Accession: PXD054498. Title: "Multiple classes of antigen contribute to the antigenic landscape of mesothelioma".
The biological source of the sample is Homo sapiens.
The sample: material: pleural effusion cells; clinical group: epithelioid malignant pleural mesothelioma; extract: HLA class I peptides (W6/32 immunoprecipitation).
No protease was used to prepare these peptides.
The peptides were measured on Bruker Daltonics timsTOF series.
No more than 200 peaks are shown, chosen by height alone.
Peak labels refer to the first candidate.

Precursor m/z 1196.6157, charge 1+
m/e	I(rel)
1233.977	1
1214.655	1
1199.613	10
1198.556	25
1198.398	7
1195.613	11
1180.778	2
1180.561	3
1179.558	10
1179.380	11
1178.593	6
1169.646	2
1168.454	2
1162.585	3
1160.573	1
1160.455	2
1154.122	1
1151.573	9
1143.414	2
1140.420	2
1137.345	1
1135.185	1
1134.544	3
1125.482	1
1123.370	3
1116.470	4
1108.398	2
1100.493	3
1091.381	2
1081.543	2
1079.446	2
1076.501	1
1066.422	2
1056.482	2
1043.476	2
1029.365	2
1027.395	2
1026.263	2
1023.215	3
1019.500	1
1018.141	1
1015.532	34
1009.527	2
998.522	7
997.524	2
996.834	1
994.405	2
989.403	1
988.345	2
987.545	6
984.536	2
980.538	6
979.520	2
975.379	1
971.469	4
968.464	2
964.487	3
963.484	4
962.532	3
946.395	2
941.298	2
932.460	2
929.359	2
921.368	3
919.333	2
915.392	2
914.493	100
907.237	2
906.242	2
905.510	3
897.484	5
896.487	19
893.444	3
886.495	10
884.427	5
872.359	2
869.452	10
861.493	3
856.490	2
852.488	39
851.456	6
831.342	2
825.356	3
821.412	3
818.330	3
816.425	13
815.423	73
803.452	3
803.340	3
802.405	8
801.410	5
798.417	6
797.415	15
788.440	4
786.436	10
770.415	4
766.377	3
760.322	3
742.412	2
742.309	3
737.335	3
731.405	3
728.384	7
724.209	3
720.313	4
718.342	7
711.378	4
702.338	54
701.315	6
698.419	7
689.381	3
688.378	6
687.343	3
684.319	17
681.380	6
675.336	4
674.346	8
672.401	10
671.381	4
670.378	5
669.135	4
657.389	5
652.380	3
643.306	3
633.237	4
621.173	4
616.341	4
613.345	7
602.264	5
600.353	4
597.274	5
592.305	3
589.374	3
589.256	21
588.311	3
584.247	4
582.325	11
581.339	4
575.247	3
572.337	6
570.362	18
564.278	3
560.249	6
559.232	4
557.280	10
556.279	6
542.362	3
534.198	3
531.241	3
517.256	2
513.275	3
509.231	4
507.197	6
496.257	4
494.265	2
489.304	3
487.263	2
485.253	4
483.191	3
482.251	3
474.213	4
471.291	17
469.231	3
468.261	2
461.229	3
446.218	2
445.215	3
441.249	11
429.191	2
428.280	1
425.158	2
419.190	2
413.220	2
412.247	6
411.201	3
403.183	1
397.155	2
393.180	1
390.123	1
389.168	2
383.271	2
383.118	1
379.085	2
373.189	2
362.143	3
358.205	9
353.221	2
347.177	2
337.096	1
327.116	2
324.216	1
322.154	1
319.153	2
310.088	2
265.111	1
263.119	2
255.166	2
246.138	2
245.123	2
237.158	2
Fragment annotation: y(7) (852.49) | y(8) +Q (980.54) | b(5) (589.26) | b(6) +L (702.34) | b(7) +L (815.42) | b(8) +V (914.49) | b(9) +T (1015.53) | y(2)-H2O (265.11) | y(8)-H2O (962.53) | b(6)-H2O (684.32) | b(7)-H2O (797.42) | b(8)-H2O (896.49) | b(9)-H2O (997.52) | b(9)-NH3 (998.52) | a(6) (674.35) | a(8) (886.50) | a(9) (987.55) | prec-H2O (1178.59) | int. PF (245.12) | int. PFL (358.21) | int. QPF (373.19) | int. PFLL (471.29) | int. PFLLV (570.36) | b(7)-H2O+i (798.42) | b(7)+i (816.43) | b(8)-H2O+i (897.48)
Best hit: SEQPFLLVTY
Estimated probability: 0.99
Mods: none; Calculated monoisotopic mass: 1195.6125 Da; Intensity explained: 44%; Cleavages seen: 7 of 9; Species: Homo sapiens